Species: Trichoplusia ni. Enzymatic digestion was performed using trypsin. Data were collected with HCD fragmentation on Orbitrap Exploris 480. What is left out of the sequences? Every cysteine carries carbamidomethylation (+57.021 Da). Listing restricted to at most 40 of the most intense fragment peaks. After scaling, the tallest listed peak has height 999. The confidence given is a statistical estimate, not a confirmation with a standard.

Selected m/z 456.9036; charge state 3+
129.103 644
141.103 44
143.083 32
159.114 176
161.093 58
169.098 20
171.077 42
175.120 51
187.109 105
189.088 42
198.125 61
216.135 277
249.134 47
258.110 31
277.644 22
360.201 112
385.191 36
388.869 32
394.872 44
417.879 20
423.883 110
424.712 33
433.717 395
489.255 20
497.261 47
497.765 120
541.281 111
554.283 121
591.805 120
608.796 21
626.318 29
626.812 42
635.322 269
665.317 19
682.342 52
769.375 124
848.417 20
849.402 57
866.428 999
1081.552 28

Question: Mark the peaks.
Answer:
ion	m/z
a2	159.114
int ST-CO	161.093
b2-H2O	169.098
int ST-H2O	171.077
y1	175.120
b2	187.109
int ST	189.088
int SK-H2O	198.125
int SK	216.135
y4++	249.134
y5++	277.644
y3	360.201
y7++	385.191
y11+++	394.872
y12+++	423.883
y8-H2O++	424.712
y8++	433.717
y9-NH3++	489.255
y4	497.261
y9++	497.765
y10++	541.281
y5	554.283
y11++	591.805
y12-H2O++	626.318
y12-NH3++	626.812
y12++	635.322
y6-NH3	665.317
y6	682.342
y7	769.375
y8-H2O	848.417
y8-NH3	849.402
y8	866.428
y10	1081.552

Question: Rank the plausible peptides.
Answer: VSTSKPSQGHGQR - very high, 99%